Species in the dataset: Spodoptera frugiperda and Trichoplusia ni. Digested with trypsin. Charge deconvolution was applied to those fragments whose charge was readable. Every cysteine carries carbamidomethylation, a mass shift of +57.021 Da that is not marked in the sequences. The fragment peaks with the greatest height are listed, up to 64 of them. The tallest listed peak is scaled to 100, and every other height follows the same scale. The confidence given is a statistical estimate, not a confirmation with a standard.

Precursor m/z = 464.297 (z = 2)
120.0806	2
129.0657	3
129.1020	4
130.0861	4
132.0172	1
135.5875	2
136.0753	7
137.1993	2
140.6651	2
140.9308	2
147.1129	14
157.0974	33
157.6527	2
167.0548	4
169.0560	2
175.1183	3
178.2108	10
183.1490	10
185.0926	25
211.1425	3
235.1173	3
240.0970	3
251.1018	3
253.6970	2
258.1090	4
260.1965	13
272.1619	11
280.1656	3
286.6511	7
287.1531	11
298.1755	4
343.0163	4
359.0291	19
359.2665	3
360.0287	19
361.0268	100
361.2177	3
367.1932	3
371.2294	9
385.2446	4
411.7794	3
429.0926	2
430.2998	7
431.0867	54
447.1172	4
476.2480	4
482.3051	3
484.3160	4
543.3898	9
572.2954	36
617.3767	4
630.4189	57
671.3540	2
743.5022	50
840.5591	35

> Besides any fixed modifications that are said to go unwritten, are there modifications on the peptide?
No reportable modification.

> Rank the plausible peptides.
  SPLSLAVIK	0.99

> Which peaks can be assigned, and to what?
630.4189 → y6
743.5022 → y7
840.5591 → y8
157.0974 → a2
185.0926 → b2
147.1129 → y1
260.1965 → y2
272.1619 → int. SLA
183.1490 → int. PL-CO
371.2294 → int. SLAV
543.3898 → y5
430.2998 → y4
298.1755 → b3
130.0861 → y1-NH3
385.2446 → int. LSLA
129.1020 → y1-H2O
359.2665 → y3
280.1656 → b3-H2O
211.1425 → int. PL
411.7794 → y8-H2O++
367.1932 → b4-H2O

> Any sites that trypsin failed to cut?
There are none.